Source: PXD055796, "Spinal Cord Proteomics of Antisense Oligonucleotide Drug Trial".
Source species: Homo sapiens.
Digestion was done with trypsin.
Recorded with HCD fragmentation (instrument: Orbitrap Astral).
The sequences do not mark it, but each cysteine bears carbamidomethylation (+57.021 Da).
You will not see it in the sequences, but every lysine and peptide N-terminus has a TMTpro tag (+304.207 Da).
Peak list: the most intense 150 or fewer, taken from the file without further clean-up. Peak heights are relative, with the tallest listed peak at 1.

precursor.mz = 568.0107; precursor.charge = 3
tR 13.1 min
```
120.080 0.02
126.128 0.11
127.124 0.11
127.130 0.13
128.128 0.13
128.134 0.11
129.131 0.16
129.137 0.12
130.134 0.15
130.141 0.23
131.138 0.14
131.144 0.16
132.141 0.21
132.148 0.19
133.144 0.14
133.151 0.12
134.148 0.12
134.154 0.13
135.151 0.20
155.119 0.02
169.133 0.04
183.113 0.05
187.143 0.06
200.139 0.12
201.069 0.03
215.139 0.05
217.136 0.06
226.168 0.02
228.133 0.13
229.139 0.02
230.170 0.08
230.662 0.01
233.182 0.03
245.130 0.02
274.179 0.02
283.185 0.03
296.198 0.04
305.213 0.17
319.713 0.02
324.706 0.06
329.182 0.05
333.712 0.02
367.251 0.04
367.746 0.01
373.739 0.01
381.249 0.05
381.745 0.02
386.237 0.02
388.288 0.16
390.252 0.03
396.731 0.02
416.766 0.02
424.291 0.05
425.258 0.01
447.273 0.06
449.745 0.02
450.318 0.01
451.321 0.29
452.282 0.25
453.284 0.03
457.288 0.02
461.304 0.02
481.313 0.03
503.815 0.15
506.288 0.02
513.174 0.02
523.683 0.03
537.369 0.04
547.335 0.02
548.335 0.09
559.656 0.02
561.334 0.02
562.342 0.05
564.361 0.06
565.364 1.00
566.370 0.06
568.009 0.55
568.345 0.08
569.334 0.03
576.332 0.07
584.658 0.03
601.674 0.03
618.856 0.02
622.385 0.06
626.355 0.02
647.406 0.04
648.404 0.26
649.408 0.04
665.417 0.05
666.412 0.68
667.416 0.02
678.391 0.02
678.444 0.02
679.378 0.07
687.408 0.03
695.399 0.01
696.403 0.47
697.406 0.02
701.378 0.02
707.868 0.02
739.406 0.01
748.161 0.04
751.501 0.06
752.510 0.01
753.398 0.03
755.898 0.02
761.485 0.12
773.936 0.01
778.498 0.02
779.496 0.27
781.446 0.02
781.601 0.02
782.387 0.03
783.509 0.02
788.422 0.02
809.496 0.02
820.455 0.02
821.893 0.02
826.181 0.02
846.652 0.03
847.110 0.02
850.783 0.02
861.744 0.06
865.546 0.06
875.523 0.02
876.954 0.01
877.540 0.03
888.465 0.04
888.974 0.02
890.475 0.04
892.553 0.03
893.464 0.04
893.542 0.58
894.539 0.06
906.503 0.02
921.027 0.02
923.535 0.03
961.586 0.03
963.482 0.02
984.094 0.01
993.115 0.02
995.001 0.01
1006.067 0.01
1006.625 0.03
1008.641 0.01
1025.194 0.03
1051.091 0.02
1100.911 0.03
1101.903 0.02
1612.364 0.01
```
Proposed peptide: FLTINIMNK - near certain
Modified residues: only the fixed ones; Molecular formula: C66[13C]14H134N14[15N]4O19S; Calculated monoisotopic mass: 1701.0144 Da; Intensity explained: 77%; Protein: Prolyl endopeptidase-like (PREPL, Q4J6C6); Taxon: Homo sapiens; Order not shown by the fragments: none
Peak labels: 120.08 immonium F, 126.13 tag reporter, 127.12 tag reporter, 127.13 tag reporter, 128.13 tag reporter, 128.13 tag reporter, 129.13 tag reporter, 129.14 tag reporter, 130.13 tag reporter, 130.14 tag reporter, 131.14 tag reporter, 131.14 tag reporter, 132.14 tag reporter, 132.15 tag reporter, 133.14 tag reporter, 133.15 tag reporter, 134.15 tag reporter, 134.15 tag reporter, 135.15 tag reporter, 187.14 int(LT-CO), 200.14 int(IN-CO), 215.14 int(LT), 217.14 int(IM-CO), 228.13 int(IN), 229.14 int(IN) isotope, 245.13 int(IM), 283.19 y2++, 305.21 intact tag, 329.18 int(TIN), 396.73 y4-NH3++, 424.29 a1, 451.32 y1, 452.28 b1, 453.28 b1 isotope, 537.37 a2, 548.34 y2-NH3, 562.34 precursor-NH3+++, 565.36 b2, 566.37 b2 isotope, 568.01 precursor+++, 568.35 precursor+++ isotope, 648.40 b3-H2O, 649.41 b3-H2O isotope, 666.41 b3, 667.42 b3 isotope, 678.39 y3-H2O, 679.38 y3-NH3, 696.40 y3, 697.41 y3 isotope, 751.50 a4, 752.51 a4 isotope, 761.49 b4-H2O, 779.50 b4, 809.50 y4, 865.55 a5, 875.52 b5-H2O, 893.54 b5, 894.54 b5 isotope, 906.50 y5-NH3, 923.54 y5, 1006.63 b6